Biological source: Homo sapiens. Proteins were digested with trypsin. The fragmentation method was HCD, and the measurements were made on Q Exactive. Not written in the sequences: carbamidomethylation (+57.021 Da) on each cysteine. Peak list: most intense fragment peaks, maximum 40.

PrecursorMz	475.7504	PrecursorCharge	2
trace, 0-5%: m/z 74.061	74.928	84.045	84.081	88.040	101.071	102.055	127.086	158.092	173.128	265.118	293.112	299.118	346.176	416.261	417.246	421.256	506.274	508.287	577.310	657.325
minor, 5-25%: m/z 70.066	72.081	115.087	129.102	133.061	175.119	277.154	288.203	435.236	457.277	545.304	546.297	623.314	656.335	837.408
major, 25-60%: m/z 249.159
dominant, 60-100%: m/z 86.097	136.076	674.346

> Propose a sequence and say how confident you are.
LYQEEIR
Estimated confidence: very strong, 99%

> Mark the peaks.
84.045 [imm E-H2O], 86.097 [imm L/I], 101.071 [imm Q], 102.055 [imm E], 136.076 [imm Y], 158.092 [y1-NH3], 175.119 [y1], 249.159 [a2], 277.154 [b2], 288.203 [y2], 417.246 [y3], 656.335 [y5-H2O], 657.325 [y5-NH3], 674.346 [y5], 837.408 [y6]